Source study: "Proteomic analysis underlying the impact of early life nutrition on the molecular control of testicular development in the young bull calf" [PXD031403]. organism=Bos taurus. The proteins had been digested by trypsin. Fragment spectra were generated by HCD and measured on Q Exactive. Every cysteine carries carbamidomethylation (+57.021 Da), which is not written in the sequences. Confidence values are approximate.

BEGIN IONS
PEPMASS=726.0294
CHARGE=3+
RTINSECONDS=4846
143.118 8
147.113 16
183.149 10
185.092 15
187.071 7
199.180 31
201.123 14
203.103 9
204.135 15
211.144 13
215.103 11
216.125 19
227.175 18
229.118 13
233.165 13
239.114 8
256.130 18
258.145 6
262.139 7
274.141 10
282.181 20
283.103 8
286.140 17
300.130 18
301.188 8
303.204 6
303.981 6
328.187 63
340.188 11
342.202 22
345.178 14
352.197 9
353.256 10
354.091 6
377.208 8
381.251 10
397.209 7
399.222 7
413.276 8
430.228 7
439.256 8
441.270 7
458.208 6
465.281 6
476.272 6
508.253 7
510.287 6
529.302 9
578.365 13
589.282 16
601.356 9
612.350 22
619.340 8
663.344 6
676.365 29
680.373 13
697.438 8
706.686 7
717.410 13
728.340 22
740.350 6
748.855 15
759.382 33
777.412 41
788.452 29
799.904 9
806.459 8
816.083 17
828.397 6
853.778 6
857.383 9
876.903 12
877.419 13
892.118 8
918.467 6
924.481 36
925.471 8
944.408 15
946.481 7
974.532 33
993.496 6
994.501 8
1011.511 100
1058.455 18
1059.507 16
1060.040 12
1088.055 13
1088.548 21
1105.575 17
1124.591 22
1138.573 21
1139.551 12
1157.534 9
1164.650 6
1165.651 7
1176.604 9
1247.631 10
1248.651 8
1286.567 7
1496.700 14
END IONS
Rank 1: NGQPLAVPLEVNSEGYMTTR, firm
Molecular formula: C93H150N26O32S | Monoisotopic mass: 2175.0630 Da | Explained intensity: 13% | Cleavages seen: 9 of 19 | Protein: Basal cell adhesion molecule (BCAM, Q9MZ08) | Organism: Bos taurus | Order taken from the database: N1-Q3, P4-V7, P8-L9, G15-Y16, M17-R20
Peaks accounted for: 283.103 = b3-NH3+ | 300.130 = b3+ | 508.253 = y4+ | 663.344 = b7-NH3+ | 680.373 = b7+ | 728.340 = y6+ | 740.350 = y13-NH3++ | 748.855 = y13++ | 857.383 = y7+ | 944.408 = y8+ | 994.501 = y18-NH3++ | 1058.455 = y9+ | 1157.534 = y10+ | 1286.567 = y11+ | 1496.700 = y13+
Looks chimeric with: TTAAMWALQTVEK, charge 2, m/z 725.38; its peaks: 147.113 = y1+ | 203.103 = b2+ | 274.141 = b3+ | 345.178 = b4+ | 476.272 = y4+ | 717.410 = y6+ | 788.452 = y7+ | 974.532 = y8+ | 1105.575 = y9+ | 1176.604 = y10+